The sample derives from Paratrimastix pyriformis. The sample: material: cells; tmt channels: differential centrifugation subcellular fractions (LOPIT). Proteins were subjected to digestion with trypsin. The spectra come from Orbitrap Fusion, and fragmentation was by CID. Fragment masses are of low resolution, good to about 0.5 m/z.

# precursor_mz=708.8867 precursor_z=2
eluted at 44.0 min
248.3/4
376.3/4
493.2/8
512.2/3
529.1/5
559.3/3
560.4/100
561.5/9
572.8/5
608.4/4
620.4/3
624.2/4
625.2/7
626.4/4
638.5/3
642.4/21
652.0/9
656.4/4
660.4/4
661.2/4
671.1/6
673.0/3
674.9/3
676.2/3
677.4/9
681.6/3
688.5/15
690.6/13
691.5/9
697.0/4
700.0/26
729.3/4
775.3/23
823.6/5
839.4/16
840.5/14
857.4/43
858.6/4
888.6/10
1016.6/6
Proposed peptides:
#1 SNAQQLSQPSK(+229.16) (prob. 99%)
Modifications: a TMT 6/10/11-plex tag on K11; Molecular formula: C56[13C]4H102N17[15N]O21; Monoisotopic mass: 1415.7571 Da; Share of listed intensity explained: 70%; Cleavages seen: 8 of 10; From protein: Eukaryotic translation initiation factor 4E type (PAPYR_12485, A0ABQ8U1T4); Location: 164-174; Organism: Paratrimastix pyriformis
Fragment matches: y1 at 376.3 | b5-NH3 at 512.2 | y3 at 560.4 | y3 isotope at 561.5 | y8++ at 572.8 | y9++ at 608.4 | b6-H2O at 624.2 | b6 at 642.4 | y4 at 688.5 | p-H2O++ at 700.0 | b7 at 729.3 | y5 at 775.3 | b8-H2O at 839.4 | b8 at 857.4 | b8 isotope at 858.6 | y6 at 888.6 | y7 at 1016.6